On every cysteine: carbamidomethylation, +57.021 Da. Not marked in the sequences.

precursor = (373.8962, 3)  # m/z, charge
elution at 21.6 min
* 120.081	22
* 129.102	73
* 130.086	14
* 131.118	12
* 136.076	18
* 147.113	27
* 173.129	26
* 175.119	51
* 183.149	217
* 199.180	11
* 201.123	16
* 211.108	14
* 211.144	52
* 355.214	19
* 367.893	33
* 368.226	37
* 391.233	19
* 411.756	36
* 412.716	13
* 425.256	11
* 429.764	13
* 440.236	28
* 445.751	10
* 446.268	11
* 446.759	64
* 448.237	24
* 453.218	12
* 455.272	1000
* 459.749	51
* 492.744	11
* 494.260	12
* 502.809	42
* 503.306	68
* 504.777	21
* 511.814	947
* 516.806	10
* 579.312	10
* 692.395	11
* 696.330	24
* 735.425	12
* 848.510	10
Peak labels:
173.129 → int LS-CO
175.119 → y1
183.149 → a2
201.123 → int LS
211.144 → b2
355.214 → y5(2+)
367.893 → precursor-H2O(3+)
368.226 → precursor-H2O(3+) isotope
411.756 → y6(2+)
440.236 → y3
446.268 → y7-H2O(2+)
446.759 → y7-NH3(2+)
455.272 → y7(2+)
502.809 → y8-H2O(2+)
503.306 → y8-NH3(2+)
511.814 → y8(2+)
579.312 → y4-NH3
692.395 → y5-NH3
Putative peptide: PLSLLRHQR (99%)
Error: -0.4 ppm; Share of listed intensity explained: 86%; Precursor neutral mass: 1118.667 Da; Order not fixed by the main ion series: L5-R6, H7-Q8

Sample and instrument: Sample conditions: run type: standard. Fragmentation by HCD. Sample: chemically synthesised peptides.